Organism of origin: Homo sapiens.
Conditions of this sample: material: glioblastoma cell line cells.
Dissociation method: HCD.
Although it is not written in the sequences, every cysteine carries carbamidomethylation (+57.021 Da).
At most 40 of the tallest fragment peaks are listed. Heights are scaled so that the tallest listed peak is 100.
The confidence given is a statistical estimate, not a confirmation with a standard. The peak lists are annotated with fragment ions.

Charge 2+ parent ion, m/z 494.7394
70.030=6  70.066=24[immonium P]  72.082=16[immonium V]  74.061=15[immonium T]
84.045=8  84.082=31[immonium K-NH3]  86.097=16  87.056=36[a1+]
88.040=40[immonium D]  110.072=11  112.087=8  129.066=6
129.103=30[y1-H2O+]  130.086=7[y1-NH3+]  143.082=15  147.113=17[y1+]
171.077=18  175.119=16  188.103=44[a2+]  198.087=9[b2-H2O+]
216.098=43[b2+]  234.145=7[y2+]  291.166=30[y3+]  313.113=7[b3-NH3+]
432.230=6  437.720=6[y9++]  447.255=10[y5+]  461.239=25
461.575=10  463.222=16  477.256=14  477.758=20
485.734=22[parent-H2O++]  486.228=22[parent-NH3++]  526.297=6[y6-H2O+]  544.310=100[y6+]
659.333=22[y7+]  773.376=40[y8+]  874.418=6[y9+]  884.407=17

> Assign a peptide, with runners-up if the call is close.
1. NTNDPGVGSK [near certain]

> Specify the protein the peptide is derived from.
Transcriptional regulator Kaiso (ZBTB33, Q86T24), residues 398 to 407.